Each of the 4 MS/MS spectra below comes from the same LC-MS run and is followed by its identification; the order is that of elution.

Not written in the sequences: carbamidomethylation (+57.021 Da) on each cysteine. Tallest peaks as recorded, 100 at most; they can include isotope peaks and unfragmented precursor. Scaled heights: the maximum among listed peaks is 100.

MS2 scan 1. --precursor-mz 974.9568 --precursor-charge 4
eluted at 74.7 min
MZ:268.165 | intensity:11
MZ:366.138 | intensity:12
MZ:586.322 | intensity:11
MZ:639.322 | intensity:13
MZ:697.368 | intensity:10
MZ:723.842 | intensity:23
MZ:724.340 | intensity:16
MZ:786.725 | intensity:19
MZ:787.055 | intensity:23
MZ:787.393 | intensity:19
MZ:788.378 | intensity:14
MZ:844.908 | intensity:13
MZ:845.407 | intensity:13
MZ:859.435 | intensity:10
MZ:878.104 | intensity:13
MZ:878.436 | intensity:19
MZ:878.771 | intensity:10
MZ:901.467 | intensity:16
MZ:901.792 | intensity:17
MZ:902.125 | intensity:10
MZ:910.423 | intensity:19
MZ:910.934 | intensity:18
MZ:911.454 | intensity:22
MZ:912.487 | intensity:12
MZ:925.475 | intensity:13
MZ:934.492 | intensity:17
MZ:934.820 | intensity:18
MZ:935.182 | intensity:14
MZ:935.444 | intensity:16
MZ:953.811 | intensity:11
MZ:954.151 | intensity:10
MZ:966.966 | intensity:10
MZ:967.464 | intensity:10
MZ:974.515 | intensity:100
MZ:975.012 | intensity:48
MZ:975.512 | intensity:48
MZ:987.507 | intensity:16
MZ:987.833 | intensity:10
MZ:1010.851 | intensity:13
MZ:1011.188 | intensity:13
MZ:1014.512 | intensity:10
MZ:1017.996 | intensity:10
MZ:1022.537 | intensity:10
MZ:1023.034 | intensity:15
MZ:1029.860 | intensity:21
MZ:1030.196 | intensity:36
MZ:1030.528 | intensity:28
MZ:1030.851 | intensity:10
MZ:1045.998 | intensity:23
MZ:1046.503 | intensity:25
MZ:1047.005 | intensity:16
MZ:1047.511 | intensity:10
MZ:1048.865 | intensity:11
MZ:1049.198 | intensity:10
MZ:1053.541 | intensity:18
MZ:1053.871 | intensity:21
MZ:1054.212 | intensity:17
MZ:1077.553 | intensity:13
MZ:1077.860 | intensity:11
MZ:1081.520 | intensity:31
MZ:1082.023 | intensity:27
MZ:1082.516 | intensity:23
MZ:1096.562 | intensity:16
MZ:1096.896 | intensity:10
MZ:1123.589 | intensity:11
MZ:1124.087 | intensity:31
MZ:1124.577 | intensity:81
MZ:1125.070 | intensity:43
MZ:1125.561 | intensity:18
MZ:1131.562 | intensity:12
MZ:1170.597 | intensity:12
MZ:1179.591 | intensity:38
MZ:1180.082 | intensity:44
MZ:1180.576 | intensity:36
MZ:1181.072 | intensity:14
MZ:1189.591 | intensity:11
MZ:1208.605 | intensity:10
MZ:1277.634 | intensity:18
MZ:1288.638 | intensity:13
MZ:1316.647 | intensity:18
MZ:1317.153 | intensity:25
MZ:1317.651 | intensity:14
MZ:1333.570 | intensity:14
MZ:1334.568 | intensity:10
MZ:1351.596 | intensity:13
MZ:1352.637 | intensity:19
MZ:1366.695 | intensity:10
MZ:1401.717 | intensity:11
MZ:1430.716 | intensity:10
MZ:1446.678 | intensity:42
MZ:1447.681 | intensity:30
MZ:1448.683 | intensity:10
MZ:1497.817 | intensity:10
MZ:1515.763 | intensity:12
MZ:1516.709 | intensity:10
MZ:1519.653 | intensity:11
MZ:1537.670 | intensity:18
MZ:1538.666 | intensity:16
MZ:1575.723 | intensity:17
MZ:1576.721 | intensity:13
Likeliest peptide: LMDYGFHAPTMSWPVAGTLMIEPTESEDKQELDR selected as M+2
Assignment confidence: high
Matched peaks:
| m/z | ion |
|---|---|
| 268.165 | PVA internal |
| 723.842 | y(12)(2+) |
| 724.340 | y(12)(2+)+i |
| 786.725 | y(21)(3+) |
| 787.055 | y(21)(3+)+i |
| 787.393 | y(21)(3+)+2i |
| 844.908 | y(14)(2+) |
| 845.407 | y(14)(2+)+i |
| 910.423 | y(15)(2+) |
| 966.966 | y(16)(2+) |
| 967.464 | y(16)(2+)+i |
| 1045.998 | y(18)(2+) |
| 1046.503 | y(18)(2+)+i |
| 1047.005 | y(18)(2+)+2i |
| 1047.511 | y(18)(2+)+3i |
| 1081.520 | y(19)(2+) |
| 1082.023 | y(19)(2+)+i |
| 1082.516 | y(19)(2+)+2i |
| 1179.591 | y(21)(2+) |
| 1333.570 | b(12)-H2O |
| 1334.568 | b(12)-H2O+i |
| 1351.596 | b(12) |
| 1446.678 | y(12) |
| 1447.681 | y(12)+i |
| 1448.683 | y(12)+2i |
| 1519.653 | b(13)-H2O |
| 1537.670 | b(13) |
| 1538.666 | b(13)+i |
| 1575.723 | y(13) |
| 1576.721 | y(13)+i |

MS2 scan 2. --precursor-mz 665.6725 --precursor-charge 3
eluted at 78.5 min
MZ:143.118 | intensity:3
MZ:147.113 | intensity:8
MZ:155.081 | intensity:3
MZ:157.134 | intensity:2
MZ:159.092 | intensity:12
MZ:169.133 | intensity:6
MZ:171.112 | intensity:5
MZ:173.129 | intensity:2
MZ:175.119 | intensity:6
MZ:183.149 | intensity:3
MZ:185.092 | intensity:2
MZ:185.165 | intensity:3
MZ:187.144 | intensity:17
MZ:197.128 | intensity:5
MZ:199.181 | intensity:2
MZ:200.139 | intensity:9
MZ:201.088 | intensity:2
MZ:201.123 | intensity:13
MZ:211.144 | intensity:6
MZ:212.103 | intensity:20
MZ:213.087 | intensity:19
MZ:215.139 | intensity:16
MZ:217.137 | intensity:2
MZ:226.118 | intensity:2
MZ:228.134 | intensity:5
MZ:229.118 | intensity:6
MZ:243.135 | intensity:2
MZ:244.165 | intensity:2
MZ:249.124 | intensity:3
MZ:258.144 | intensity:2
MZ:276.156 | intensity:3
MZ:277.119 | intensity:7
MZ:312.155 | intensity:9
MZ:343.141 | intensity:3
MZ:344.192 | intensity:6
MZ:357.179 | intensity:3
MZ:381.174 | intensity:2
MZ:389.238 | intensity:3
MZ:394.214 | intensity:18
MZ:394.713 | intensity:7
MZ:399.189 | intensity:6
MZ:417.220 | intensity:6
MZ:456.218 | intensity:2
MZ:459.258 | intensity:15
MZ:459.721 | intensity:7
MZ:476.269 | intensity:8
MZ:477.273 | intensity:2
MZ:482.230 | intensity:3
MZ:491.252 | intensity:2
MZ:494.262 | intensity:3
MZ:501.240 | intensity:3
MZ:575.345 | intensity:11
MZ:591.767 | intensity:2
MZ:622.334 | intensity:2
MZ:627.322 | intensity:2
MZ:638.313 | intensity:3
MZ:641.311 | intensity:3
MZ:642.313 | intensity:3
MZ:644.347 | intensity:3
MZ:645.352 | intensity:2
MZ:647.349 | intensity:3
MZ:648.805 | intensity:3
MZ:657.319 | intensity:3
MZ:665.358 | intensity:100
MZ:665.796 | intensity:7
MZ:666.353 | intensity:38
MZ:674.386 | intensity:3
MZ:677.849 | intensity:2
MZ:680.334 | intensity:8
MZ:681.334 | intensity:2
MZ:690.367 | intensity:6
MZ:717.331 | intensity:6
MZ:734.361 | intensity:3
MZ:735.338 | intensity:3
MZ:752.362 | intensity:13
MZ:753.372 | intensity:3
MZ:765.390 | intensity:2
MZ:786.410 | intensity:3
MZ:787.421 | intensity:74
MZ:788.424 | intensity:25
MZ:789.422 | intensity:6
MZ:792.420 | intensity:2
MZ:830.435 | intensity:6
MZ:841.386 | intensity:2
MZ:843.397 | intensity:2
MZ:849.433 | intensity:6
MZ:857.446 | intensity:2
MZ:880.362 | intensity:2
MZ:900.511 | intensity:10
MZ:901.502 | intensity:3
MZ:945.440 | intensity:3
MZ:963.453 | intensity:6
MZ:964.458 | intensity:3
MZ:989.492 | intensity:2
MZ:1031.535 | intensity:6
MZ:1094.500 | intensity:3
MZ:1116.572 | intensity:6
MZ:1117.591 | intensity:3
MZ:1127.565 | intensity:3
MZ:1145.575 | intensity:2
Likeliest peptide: LTFEFNPNMLPDVSLEK selected as M+1
Assignment confidence: very high
Matched peaks:
| m/z | ion |
|---|---|
| 147.113 | y(1) |
| 173.129 | SL-CO internal |
| 183.149 | LP-CO internal |
| 185.092 | PD-CO internal |
| 187.144 | a(2) |
| 197.128 | b(2)-H2O |
| 201.123 | SL internal |
| 211.144 | LP internal |
| 212.103 | NP internal |
| 213.087 | PD internal |
| 215.139 | b(2) |
| 243.135 | LE internal |
| 249.124 | TF internal |
| 258.144 | y(2)-H2O |
| 276.156 | y(2) |
| 277.119 | FE internal |
| 312.155 | PDV internal |
| 343.141 | PNM internal |
| 344.192 | b(3)-H2O |
| 389.238 | y(3) |
| 394.214 | y(7)(2+) |
| 394.713 | y(7)(2+)+i |
| 399.189 | PDVS internal |
| 476.269 | y(4) |
| 477.273 | y(4)+i |
| 491.252 | b(4) |
| 575.345 | y(5) |
| 638.313 | b(5) |
| 641.311 | PDVSLE internal |
| 642.313 | PDVSLE internal+i |
| 690.367 | y(6) |
| 734.361 | b(6)-H2O |
| 735.338 | b(6)-NH3 |
| 752.362 | b(6) |
| 753.372 | b(6)+i |
| 787.421 | y(7) |
| 788.424 | y(7)+i |
| 789.422 | y(7)+2i |
| 900.511 | y(8) |
| 945.440 | b(8)-H2O |
| 963.453 | b(8) |
| 964.458 | b(8)+i |
| 1031.535 | y(9) |
| 1094.500 | b(9) |
| 1127.565 | y(10)-H2O |
| 1145.575 | y(10) |

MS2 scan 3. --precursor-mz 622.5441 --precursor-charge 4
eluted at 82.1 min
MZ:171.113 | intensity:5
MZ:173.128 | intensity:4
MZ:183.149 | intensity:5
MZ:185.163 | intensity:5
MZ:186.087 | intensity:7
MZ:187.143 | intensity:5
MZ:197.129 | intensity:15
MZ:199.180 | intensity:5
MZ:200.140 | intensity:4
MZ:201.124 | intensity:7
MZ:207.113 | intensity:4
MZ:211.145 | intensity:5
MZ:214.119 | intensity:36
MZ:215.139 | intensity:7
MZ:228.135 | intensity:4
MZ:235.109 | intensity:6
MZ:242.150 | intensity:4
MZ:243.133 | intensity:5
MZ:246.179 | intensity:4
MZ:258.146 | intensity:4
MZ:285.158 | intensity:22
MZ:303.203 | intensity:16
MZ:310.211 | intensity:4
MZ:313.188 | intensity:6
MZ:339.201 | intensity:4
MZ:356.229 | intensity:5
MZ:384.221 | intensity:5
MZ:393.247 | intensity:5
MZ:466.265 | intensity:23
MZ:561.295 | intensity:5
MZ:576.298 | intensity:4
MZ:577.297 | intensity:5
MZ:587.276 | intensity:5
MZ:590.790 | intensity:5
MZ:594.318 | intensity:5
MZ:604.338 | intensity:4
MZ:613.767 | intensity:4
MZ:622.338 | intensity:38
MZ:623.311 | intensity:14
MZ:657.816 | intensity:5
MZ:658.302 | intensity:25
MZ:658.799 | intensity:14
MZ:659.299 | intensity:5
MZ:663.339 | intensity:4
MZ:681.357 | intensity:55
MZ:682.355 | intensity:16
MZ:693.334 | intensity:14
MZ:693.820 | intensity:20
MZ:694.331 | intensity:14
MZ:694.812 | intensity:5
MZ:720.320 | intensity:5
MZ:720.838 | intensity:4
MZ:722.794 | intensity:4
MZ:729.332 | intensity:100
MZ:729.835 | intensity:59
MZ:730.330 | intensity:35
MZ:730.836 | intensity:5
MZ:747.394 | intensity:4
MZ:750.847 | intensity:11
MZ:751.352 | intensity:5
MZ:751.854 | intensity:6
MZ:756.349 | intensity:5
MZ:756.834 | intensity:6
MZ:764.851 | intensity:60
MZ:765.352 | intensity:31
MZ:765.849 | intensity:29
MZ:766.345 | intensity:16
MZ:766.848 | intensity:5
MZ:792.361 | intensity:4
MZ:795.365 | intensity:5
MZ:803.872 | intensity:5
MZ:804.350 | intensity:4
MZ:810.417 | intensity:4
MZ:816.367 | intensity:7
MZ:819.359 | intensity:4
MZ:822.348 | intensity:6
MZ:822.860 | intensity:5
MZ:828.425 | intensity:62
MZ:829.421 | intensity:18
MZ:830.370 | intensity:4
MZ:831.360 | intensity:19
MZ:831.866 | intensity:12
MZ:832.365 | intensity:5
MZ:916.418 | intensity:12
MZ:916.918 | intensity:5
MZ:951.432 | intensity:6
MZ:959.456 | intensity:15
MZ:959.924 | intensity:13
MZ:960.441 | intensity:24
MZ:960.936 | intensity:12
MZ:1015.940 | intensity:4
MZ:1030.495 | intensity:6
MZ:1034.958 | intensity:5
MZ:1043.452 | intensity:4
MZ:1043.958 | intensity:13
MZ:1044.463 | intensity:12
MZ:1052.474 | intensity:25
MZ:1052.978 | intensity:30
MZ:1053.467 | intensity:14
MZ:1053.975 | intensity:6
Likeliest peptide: AAAAVGQSGLMSLYDAMFSQYGVK and a sodium ion in place of a proton (+21.982 Da), position not fixed by the fragments
Assignment confidence: high
Matched peaks:
| m/z | ion |
|---|---|
| 171.113 | AV internal |
| 173.128 | SL-CO internal |
| 186.087 | GQ internal |
| 201.124 | SL internal |
| 207.113 | FS-CO internal |
| 214.119 | b(3) |
| 228.135 | AVG internal |
| 235.109 | FS internal |
| 242.150 | AAV internal |
| 246.179 | y(2) |
| 258.146 | SGL internal |
| 285.158 | b(4) |
| 303.203 | y(3) |
| 313.188 | AAAV internal |
| 356.229 | a(5) |
| 384.221 | b(5) |
| 466.265 | y(4) |
| 577.297 | y(5)-NH3 |
| 594.318 | y(5) |
| 663.339 | y(6)-H2O |
| 681.357 | y(6) |
| 682.355 | y(6)+i |
| 756.834 | y(13)-H2O(2+) |
| 810.417 | y(7)-H2O |
| 822.348 | y(14)-H2O(2+) |
| 822.860 | y(14)-NH3(2+) |
| 828.425 | y(7) |
| 829.421 | y(7)+i |
| 831.360 | y(14)(2+) |
| 831.866 | y(14)(2+)+i |
| 832.365 | y(14)(2+)+2i |
| 916.418 | y(16)(2+) |
| 916.918 | y(16)(2+)+i |
| 951.432 | y(17)-NH3(2+) |
| 959.456 | y(8) |
| 959.924 | y(17)(2+) |
| 1030.495 | y(9) |
| 1043.452 | y(19)-H2O(2+) |
| 1043.958 | y(19)-NH3(2+) |
| 1044.463 | y(19)-NH3(2+)+i |
| 1052.474 | y(19)(2+) |
| 1052.978 | y(19)(2+)+i |

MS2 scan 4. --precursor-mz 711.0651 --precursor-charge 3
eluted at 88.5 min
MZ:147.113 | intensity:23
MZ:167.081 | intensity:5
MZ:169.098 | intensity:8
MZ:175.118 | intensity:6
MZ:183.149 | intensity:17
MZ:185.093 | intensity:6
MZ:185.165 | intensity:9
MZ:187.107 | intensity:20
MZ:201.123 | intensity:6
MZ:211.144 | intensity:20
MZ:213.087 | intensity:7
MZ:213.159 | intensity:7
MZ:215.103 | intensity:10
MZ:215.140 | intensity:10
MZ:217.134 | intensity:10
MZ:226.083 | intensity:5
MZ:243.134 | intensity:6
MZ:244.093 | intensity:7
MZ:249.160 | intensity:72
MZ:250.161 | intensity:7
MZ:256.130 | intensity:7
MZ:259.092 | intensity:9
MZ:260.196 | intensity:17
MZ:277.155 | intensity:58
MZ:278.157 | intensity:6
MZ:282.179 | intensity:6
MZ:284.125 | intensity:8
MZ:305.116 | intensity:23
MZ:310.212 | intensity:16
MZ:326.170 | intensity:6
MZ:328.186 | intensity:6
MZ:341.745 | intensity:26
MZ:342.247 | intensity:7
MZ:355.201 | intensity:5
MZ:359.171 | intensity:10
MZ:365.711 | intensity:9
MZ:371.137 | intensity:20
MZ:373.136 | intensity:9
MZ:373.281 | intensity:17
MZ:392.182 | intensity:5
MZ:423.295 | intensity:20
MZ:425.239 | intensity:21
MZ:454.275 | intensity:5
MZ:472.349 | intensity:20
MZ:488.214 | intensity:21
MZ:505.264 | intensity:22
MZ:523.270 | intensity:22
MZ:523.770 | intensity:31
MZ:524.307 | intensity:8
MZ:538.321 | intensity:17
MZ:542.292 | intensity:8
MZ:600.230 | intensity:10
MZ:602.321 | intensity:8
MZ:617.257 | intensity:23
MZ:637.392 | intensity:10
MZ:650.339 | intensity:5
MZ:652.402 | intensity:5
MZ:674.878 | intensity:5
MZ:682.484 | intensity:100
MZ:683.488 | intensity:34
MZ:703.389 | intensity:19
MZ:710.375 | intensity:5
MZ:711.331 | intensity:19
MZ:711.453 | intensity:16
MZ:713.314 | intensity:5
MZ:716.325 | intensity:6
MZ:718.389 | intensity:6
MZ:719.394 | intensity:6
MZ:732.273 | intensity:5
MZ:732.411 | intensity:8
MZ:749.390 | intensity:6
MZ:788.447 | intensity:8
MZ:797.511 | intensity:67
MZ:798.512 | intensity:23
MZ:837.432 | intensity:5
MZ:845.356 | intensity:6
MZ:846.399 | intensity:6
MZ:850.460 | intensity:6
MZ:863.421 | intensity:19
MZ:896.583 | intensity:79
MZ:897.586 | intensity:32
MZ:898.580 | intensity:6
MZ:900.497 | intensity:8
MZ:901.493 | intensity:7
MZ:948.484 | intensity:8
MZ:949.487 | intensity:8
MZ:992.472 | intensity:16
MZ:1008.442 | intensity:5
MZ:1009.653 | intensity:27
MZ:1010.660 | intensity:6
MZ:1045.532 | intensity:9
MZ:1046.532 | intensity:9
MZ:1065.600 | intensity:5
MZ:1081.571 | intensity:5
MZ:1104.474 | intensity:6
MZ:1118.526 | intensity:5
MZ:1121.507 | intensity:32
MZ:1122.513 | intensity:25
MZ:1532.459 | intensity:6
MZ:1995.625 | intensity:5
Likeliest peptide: LYIDPFNEEIVDPIVLLK selected as M+1
Assignment confidence: very high
Matched peaks:
| m/z | ion |
|---|---|
| 147.113 | y(1) |
| 183.149 | PI-CO internal |
| 185.093 | DP-CO internal |
| 185.165 | IV-CO internal |
| 187.107 | VD-CO internal |
| 211.144 | PI internal |
| 213.087 | DP internal |
| 213.159 | IV internal |
| 215.103 | VD internal |
| 215.140 | EI-CO internal |
| 226.083 | NE-H2O internal |
| 243.134 | EI internal |
| 244.093 | NE internal |
| 249.160 | a(2) |
| 250.161 | a(2)+i |
| 259.092 | EE internal |
| 260.196 | y(2) |
| 277.155 | b(2) |
| 278.157 | b(2)+i |
| 310.212 | PIV internal |
| 326.170 | IDP internal |
| 328.186 | IVD internal |
| 341.745 | y(6)(2+) |
| 342.247 | y(6)(2+)+i |
| 359.171 | PFN internal |
| 373.136 | NEE internal |
| 373.281 | y(3) |
| 392.182 | YID internal |
| 423.295 | PIVL internal |
| 425.239 | IVDP internal |
| 472.349 | y(4) |
| 488.214 | PFNE internal |
| 505.264 | b(4) |
| 602.321 | b(5) |
| 617.257 | PFNEE internal |
| 682.484 | y(6) |
| 683.488 | y(6)+i |
| 749.390 | b(6) |
| 797.511 | y(7) |
| 798.512 | y(7)+i |
| 846.399 | b(7)-NH3 |
| 863.421 | b(7) |
| 896.583 | y(8) |
| 897.586 | y(8)+i |
| 992.472 | b(8) |
| 1009.653 | y(9) |
| 1010.660 | y(9)+i |
| 1104.474 | b(9)-NH3 |
| 1121.507 | b(9) |
| 1122.513 | b(9)+i |

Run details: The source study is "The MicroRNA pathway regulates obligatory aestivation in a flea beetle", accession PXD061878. Species sampled: Psylliodes chrysocephalus. Conditions of this sample: material: whole body, adult females (pool of 4). Digestion protease: trypsin. MS2 spectra: HCD, acquired on Q Exactive.